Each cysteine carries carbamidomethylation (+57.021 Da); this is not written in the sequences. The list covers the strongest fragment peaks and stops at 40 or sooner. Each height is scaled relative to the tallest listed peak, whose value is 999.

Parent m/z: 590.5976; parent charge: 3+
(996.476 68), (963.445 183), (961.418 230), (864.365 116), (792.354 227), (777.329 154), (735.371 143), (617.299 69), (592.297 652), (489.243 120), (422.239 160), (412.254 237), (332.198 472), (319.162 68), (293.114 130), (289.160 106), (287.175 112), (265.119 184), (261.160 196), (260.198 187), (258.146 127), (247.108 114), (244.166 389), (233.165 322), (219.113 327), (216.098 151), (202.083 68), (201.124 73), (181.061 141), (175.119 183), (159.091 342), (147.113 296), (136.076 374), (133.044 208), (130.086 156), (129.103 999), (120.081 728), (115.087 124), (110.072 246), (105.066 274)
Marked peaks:
* 175.119 = y1+ +R
* 289.160 = y2+ +N
* 489.243 = y4+ +AE
* 617.299 = y5+ +Q
* 777.329 = y6+ +C
* 864.365 = y7+ +S
* 961.418 = y8+ +P
* 261.160 = b2+ +FL
* 332.198 = b3+ +A
* 233.165 = a2+
* 120.081 = imm(F)
* 133.044 = imm(C(cam))
* 136.076 = imm(Y)
Top candidate: FLAYGPCPSCQAENR [near certain]
Chemical formula: C75H112N22O24S2 | Calculated monoisotopic mass: 1768.7661 Da | Precursor mass error: +2.7 ppm | Matched intensity: 35% | Cleavages seen: 9 of 14 | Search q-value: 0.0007 | Protein's organism: Phaeodactylum tricornutum | Measured neutral mass: 1768.771 Da | Residues the ladder does not order: F1-L2, Y4-C7, A12-E13

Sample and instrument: The sample originates from Phaeodactylum tricornutum. Conditions of this sample: strain: Pt1 CCMP2561; material: cells; time: 7 days. Digest: trypsin. The instrument in this experiment was Q Exactive HF; ions were fragmented by HCD.